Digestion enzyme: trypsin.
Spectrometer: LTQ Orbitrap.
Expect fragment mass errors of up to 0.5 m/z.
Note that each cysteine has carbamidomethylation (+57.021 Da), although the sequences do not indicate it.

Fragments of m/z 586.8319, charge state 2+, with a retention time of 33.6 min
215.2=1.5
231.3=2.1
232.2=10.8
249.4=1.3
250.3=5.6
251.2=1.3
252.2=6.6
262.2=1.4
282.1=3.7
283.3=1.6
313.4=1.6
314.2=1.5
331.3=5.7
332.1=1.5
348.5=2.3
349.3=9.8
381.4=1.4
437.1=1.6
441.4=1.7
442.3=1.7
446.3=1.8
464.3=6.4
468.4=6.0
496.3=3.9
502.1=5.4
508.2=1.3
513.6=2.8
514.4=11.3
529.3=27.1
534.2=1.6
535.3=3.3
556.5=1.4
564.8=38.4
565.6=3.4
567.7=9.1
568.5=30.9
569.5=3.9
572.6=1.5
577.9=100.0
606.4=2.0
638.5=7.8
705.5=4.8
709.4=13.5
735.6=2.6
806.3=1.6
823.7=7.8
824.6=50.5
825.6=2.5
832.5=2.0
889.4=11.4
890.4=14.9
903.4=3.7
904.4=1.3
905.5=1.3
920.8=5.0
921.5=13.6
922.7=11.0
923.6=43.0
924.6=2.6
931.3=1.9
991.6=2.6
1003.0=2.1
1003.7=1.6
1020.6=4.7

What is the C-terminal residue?
Residue: lysine (K).

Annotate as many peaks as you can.
232.2 b2-H2O; 250.3 b2; 252.2 y2; 331.3 b3-H2O; 349.3 b3; 464.3 b4; 468.4 y4; 529.3 y10++; 535.3 b5; 577.9 precursor-H2O++; 606.4 b6; 638.5 y6; 705.5 b7; 709.4 y7; 824.6 y8; 825.6 y8 13C; 921.5 b9; 923.6 y9; 924.6 y9 13C; 1020.6 b10

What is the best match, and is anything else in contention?
1) DK[Label:13C(6)]VDAAVSEVK[Label:13C(6)] | very strong

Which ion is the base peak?
m/z 577.9 is due to precursor-H2O++, that is, the whole peptide after loss of water.

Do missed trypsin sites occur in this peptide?
Count: 0.

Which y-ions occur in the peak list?
y2, y4, y6, y7, y8, y9 and y10.

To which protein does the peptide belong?
Receptor-interacting serine/threonine-protein kinase 3 (Ripk3, Q9QZL0), residues 297 to 307.